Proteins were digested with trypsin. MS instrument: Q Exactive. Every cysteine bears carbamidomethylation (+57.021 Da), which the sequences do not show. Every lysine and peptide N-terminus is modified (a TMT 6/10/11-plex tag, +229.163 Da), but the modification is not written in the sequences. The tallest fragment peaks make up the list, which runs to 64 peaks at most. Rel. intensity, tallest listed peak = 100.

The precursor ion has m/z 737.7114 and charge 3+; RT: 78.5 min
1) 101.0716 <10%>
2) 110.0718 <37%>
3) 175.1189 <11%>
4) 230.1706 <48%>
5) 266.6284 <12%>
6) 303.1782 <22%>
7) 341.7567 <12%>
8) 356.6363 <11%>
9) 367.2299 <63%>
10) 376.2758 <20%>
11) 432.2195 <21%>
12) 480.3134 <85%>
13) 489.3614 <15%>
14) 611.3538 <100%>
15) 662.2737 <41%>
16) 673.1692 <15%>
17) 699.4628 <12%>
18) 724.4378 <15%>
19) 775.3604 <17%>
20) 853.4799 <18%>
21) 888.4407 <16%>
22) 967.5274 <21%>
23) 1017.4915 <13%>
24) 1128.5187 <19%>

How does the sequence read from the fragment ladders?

With m/z 737.7114 and charge 3+, the precursor has a neutral mass of 2210.112 Da.

Reading the y ions from the C-terminus, with water plus a proton (19.018) as the start:
y1 175.1189: +156.1011 = R
y2 303.1782: +128.0593 = Q
y3 432.2195: +129.0413 = E
y5 662.2737: +230.0542 = perhaps D + D
y6 775.3604: +113.0867 = L/I
y7 888.4407: +113.0803 = L/I
y8 1017.4915: +129.0508 = E
End of the y ladder to MH+: 1193.63 = residues left unassigned

The b series is read from the N-terminus and starts from a proton (1.007):
b1 367.2299: +366.2226 = H with the terminal +229.16
b2 480.3134: +113.0835 = L/I
b3 611.3538: +131.0404 = M
b4 724.4378: +113.0840 = L/I
b5 853.4799: +129.0421 = E
b6 967.5274: +114.0475 = N

From b 967.5274, y 1017.4915 and the neutral mass: 227.11 = a gap that may be L/I + N, or Q + V (this step gives no order)

What the steps support is HLMLEN{227.11}ELL{230.0542}EQR; they leave the rest open. L stands for leucine or isoleucine, which have the same mass.

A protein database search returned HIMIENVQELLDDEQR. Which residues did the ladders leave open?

227.11 Da is VQ, whose residues add up to 227.127.
230.0542 Da is DD, whose residues add up to 230.054.
Its calculated mass is 2210.120 Da, and the precursor gives 2210.112.

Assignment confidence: confident
Assignments: 101.0716 -> imm. Q | 110.0718 -> imm. H | 175.1189 -> y1 | 230.1706 -> intact tag | 303.1782 -> y2 | 367.2299 -> b1 | 432.2195 -> y3 | 480.3134 -> b2 | 611.3538 -> b3 | 662.2737 -> y5 | 724.4378 -> b4 | 775.3604 -> y6 | 853.4799 -> b5 | 888.4407 -> y7 | 967.5274 -> b6 | 1017.4915 -> y8 | 1128.5187 -> y9-NH3